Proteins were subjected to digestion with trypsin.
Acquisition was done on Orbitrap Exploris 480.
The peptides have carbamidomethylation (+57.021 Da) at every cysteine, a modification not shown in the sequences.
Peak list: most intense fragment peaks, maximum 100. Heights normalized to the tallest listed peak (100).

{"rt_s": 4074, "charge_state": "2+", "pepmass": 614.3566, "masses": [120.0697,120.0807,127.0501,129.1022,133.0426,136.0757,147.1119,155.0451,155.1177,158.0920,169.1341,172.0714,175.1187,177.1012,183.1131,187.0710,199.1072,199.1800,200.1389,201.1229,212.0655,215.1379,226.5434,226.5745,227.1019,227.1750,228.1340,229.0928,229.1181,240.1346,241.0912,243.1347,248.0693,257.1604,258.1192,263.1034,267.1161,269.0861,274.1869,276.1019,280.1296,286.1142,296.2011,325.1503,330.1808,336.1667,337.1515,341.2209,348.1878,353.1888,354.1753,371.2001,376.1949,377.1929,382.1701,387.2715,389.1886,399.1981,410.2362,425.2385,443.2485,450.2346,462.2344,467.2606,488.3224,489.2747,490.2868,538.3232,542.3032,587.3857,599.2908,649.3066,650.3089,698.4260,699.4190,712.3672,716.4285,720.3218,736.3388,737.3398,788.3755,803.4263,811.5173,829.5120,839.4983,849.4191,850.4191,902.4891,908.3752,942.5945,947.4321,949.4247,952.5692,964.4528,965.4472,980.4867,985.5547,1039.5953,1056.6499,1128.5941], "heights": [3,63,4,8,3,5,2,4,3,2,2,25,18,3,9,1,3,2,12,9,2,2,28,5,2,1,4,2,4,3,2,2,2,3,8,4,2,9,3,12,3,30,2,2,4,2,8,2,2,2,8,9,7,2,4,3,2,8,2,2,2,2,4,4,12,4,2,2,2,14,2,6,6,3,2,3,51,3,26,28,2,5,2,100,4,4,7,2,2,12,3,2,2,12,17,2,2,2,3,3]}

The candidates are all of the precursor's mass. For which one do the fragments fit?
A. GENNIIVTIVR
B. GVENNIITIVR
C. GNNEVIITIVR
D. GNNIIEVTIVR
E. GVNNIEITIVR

Answer D: GNNIIEVTIVR.

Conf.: 99%
Peak identities:
175.1187 y1
274.1869 y2
387.2715 y3
488.3224 y4
587.3857 y5
716.4285 y6
829.5120 y7
942.5945 y8
172.0714 b2
286.1142 b3
399.1981 b4
158.0920 y1-NH3
257.1604 y2-NH3
155.0451 b2-NH3
269.0861 b3-NH3
382.1701 b4-NH3
258.1192 a3
371.2001 a4
183.1131 internal VT-H2O
199.1800 internal II-CO
200.1389 internal NI-CO
201.1229 internal VT
215.1379 internal TI
227.1750 internal II
228.1340 internal NI
229.0928 internal NN
229.1181 internal EV
243.1347 internal IE
443.2485 internal IEVT